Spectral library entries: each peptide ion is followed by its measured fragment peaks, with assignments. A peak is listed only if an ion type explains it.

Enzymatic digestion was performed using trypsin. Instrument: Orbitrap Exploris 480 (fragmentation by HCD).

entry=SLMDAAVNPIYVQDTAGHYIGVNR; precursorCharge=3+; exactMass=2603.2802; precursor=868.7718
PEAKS
104.05 22% <M immonium>
110.07 30% <H immonium>
136.08 29% <Y immonium>
143.12 13% <internal-AV-CO>
171.11 10% <internal-AV>
173.13 67% <a2>
175.12 17% <y1>
183.15 13% <internal-PI-CO>
201.12 49% <b2>
211.14 16% <internal-PI>
212.10 15% <internal-NP>
247.08 16% <internal-MD>
289.16 11% <y2>
318.11 10% <internal-MDA>
325.19 15% <internal-NPI>
374.21 11% <internal-PIY>
389.15 12% <internal-MDAA>
445.26 25% <y4>
500.22 16% <b5-H2O>
558.34 10% <y5>
571.26 15% <b6-H2O>
589.26 17% <b6>
715.36 16% <y13++>
721.40 16% <y6>
788.37 10% <y14-NH3++>
796.90 30% <y14++>
853.44 16% <y15++>
858.47 10% <y7>
893.45 10% <y16-NH3++>
901.97 100% <y16++>
915.49 27% <y8>
950.49 18% <y17-NH3++>
958.99 62% <y17++>
1008.52 26% <y18++>
1044.05 13% <y19++>
1044.54 22% <y19++ isotope>
1079.55 14% <y20++>
1087.56 23% <y10>
1137.08 17% <y21++>
1202.59 37% <y11>
1330.65 48% <y12>
1429.72 29% <y13>
1592.81 25% <y14>
P(correct): 99%

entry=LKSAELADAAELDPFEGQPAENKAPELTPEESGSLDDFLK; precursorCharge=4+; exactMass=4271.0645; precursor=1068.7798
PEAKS
129.10 16% <y1-H2O>
199.11 8% <internal-TP>
227.10 21% <internal-PE>
356.15 9% <internal-PEE>
374.17 16% <internal-PFE>
407.27 9% <y3>
412.19 9% <internal-EGQP>
485.77 7% <b10++>
540.28 13% <internal-PAENK>
559.26 23% <internal-PFEGQ>
611.32 19% <internal-PAENKA>
637.33 9% <y5>
642.39 11% <b6>
664.35 14% <b13++>
668.82 73% <y12++>
713.41 8% <b7>
719.34 17% <y13++>
796.38 11% <y22+++>
828.46 10% <b8>
837.42 7% <y7>
888.94 9% <y16++>
894.46 16% <y8>
899.49 12% <b9>
970.54 27% <b10>
981.50 24% <y9>
983.49 15% <b19-NH3++>
1045.53 7% <y19++>
1099.56 14% <b11>
1100.57 15% <b11 isotope>
1110.54 23% <y10>
1185.58 9% <y22-NH3++>
1194.10 43% <y22++>
1194.60 100% <y22++ isotope>
1212.66 15% <b12>
1249.12 19% <y23-H2O++>
1286.62 10% <y24++>
1327.67 56% <b13>
1336.63 64% <y12>
1337.64 73% <y12 isotope>
1437.68 11% <y13>
1464.72 10% <y27-NH3++>
1776.83 11% <y16>
P(correct): 99%

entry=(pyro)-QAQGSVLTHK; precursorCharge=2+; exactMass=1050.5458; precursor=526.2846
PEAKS
101.07 40% <Q immonium>
110.07 13% <H immonium>
129.10 100% <y1-H2O>
130.09 8% <y1-NH3>
147.11 20% <y1>
155.08 22% <a2>
183.08 23% <b2>
200.10 16% <internal-AQ>
239.12 11% <internal-TH>
266.16 10% <y2-H2O>
283.14 8% <a3>
284.17 35% <y2>
311.14 55% <b3>
368.16 21% <b4>
371.22 7% <y7++>
385.22 42% <y3>
426.24 16% <y8-H2O++>
426.74 41% <y8-NH3++>
437.18 27% <b5-H2O>
455.19 12% <b5>
480.29 8% <y4-H2O>
498.31 45% <y4>
517.28 10% <parent-H2O++>
517.77 24% <parent-NH3++>
536.25 14% <b6-H2O>
597.37 19% <y5>
684.41 26% <y6>
723.42 8% <y7-H2O>
724.40 5% <y7-NH3>
741.43 79% <y7>
852.46 12% <y8-NH3>
P(correct): 99%

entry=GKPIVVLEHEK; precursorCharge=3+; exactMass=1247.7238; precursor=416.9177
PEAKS
102.06 2% <E immonium>
110.07 4% <H immonium>
129.10 100% <y1-H2O>
130.09 2% <y1-NH3>
147.11 3% <y1>
169.10 6% <b2-NH3>
183.15 44% <internal-PI-CO>
185.17 3% <internal-IV-CO>
186.12 20% <b2>
211.15 28% <internal-PI>
213.16 2% <internal-IV>
258.15 3% <y2-H2O>
267.11 7% <internal-EH>
276.16 3% <y2>
310.21 16% <internal-PIV>
328.18 3% <y5++>
355.21 11% <y9+++>
377.71 3% <y6++>
379.24 4% <b4-NH3>
380.19 5% <internal-LEH>
395.21 2% <y3-H2O>
396.15 3% <internal-EHE>
396.26 8% <b4>
409.28 6% <internal-PIVV>
413.22 15% <y3>
427.24 3% <y7++>
467.33 2% <a5>
478.30 3% <b5-NH3>
483.79 3% <y8++>
495.33 12% <b5>
509.24 4% <internal-LEHE>
524.25 5% <y4-H2O>
532.31 16% <y9++>
542.26 15% <y4>
594.40 4% <b6>
637.34 2% <y5-H2O>
655.34 33% <y5>
736.40 1% <y6-H2O>
754.41 30% <y6>
853.48 40% <y7>
966.57 9% <y8>
P(correct): 99%

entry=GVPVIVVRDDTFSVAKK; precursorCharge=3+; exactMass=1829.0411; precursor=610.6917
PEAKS
120.08 15% <F immonium>
129.10 98% <a2>
130.09 10% <y1-NH3>
147.11 17% <y1>
157.10 11% <b2>
254.15 15% <b3>
275.21 5% <y2>
310.21 7% <internal-PVI>
558.66 70% <y15+++>
559.00 79% <y15+++ isotope>
633.34 7% <y11++>
682.88 29% <y12++>
739.43 100% <y13++>
780.46 7% <y7>
788.96 40% <y14++>
837.49 55% <y15++>
P(correct): 99%